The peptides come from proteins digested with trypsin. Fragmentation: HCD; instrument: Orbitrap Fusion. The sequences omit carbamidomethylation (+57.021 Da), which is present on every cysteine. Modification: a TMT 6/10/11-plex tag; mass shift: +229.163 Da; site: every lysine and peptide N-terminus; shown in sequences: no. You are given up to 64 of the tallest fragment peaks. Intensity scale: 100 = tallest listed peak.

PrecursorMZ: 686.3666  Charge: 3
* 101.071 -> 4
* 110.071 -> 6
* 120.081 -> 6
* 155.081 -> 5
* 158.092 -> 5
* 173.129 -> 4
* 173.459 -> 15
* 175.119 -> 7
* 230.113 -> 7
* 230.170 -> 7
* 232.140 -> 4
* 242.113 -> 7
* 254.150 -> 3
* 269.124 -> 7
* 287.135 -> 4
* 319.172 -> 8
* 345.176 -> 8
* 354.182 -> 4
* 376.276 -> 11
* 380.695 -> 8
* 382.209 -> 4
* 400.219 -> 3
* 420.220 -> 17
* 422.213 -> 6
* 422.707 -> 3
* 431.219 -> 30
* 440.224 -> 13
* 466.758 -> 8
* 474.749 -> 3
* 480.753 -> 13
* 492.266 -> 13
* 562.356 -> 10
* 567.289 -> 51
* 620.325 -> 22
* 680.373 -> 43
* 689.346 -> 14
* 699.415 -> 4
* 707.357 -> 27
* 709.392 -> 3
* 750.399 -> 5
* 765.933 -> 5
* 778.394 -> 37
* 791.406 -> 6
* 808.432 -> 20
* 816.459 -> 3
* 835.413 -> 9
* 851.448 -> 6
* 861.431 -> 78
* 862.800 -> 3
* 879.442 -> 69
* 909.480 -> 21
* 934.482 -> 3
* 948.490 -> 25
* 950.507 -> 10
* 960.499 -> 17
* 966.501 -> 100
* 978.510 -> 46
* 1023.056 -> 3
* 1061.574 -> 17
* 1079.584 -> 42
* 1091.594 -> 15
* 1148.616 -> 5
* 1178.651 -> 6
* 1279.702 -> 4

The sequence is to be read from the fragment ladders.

Neutral mass 2056.078 Da (precursor m/z 686.3666, 3+).

y-ion ladder, read starting at the C-terminus, from H2O plus a proton (19.018):
y1 175.119: +156.101 = R
y2 232.140: +57.021 = G
y3 319.172: +87.032 = S
y4 420.220: +101.048 = T
y5 567.289: +147.069 = F
y6 680.373: +113.084 = L/I
y7 808.432: +128.059 = Q
y8 909.480: +101.048 = T
y9 966.501: +57.021 = G
y10 1079.584: +113.083 = L/I
y11 1178.651: +99.067 = V
y12 1279.702: +101.051 = T
What is left from the last y ion to MH+: 777.38 = a stretch of undetermined residues

b ladder from the N-terminus, baseline proton = 1.007:
b2 492.266: +491.259 = a gap (could be D + F, or M + M, after taking off the terminal +229.16, in either order)
b3 620.325: +128.059 = Q
b4 707.357: +87.032 = S
b5 778.394: +71.037 = A
b6 879.442: +101.048 = T
b7 978.510: +99.068 = V
b8 1091.594: +113.084 = L/I
b9 1148.616: +57.022 = G

So far the sequence reads <491.259>QSATVLGTQLFTSGR, with masses in place of the unread parts. Read L as L or I.

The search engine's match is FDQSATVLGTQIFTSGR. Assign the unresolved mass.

- [+229.1629]-FD: calculated 491.258, observed 491.259
The peptide's calculated mass is 2056.079 Da.

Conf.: 0.99
Annotated peaks: immonium Q at 101.071 | immonium F at 120.081 | y1-NH3+ at 158.092 | y1+ at 175.119 | int(TQ) at 230.113 | intact tag at 230.170 | y2+ at 232.140 | int(QSA-H2O) at 269.124 | int(QSA) at 287.135 | y3+ at 319.172 | int(LGTQ) at 400.219 | y4+ at 420.220 | y9-H2O++ at 474.749 | b2+ at 492.266 | y5+ at 567.289 | b3+ at 620.325 | y6+ at 680.373 | b4-H2O+ at 689.346 | b4+ at 707.357 | a5+ at 750.399 | b5+ at 778.394 | y7-NH3+ at 791.406 | y7+ at 808.432 | a6+ at 851.448 | b6-H2O+ at 861.431 | b6+ at 879.442 | y8+ at 909.480 | y9-H2O+ at 948.490 | b7-H2O+ at 960.499 | y9+ at 966.501 | b7+ at 978.510 | y10-H2O+ at 1061.574 | y10+ at 1079.584 | b8+ at 1091.594 | b9+ at 1148.616 | y11+ at 1178.651 | y12+ at 1279.702